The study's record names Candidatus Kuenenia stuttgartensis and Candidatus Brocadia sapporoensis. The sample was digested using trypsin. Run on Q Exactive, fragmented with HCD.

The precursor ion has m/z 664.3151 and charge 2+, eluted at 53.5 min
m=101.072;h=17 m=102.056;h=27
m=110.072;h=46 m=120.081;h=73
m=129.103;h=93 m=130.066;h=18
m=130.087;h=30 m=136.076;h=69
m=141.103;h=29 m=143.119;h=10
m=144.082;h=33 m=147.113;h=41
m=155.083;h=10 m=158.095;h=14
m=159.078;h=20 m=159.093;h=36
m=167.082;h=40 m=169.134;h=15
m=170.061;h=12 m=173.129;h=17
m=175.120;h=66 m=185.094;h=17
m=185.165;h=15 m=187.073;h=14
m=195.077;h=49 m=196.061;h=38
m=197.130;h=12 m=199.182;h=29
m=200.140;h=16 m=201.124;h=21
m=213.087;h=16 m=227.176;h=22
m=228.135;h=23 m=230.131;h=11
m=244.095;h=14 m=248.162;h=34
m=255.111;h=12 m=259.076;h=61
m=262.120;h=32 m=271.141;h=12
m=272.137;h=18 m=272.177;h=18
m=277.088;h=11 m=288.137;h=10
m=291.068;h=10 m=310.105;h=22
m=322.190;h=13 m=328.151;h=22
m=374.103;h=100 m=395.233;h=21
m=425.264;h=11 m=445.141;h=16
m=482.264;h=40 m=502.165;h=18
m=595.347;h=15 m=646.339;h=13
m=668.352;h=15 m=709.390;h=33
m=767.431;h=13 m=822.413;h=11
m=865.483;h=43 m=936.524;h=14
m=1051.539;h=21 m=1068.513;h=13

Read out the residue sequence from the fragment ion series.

The precursor is at m/z 664.3151, its charge is 2+, and its neutral mass is 1326.616 Da.

y series | from C-terminus | start H2O + H+ (19.018):
y1 147.113: +128.095 = K
y2 248.162: +101.049 = T
y3 395.233: +147.071 = F
y4 482.264: +87.031 = S
y5 595.347: +113.083 = L/I
y6 709.390: +114.043 = N
y 865.483: +156.093 = a gap that may be R, or G + V (this step gives no order)
y 936.524: +71.041 = A
y 1051.539: +115.015 = D
Gap from the last y ion to MH+: 276.08 = a gap that may be E + M(+15.99) (this step gives no order)

Result: (276.08 Da)DA(156.093 Da)NLSFTK, incomplete where a mass is shown. L = Leu or Ile.

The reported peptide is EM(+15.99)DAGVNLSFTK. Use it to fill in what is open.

276.08 Da is EM(+15.99), whose residues add up to 276.078.
156.093 Da is GV, whose residues add up to 156.090.
The peptide's calculated mass is 1326.613 Da.

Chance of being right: 99%
Annotated peaks:
374.103 b3-H2O
129.103 y1-H2O
120.081 immonium F
259.076 b2-H2O
865.483 y8
147.113 y1
482.264 y4
248.162 y2
709.390 y6
130.087 y1-NH3
102.056 a1
228.135 internal AGV
1051.539 y10
395.233 y3
502.165 b5-H2O
213.087 b2-CH4SO
445.141 b4-H2O
595.347 y5
244.095 internal DAG
936.524 y9
271.141 internal GVN
277.088 b2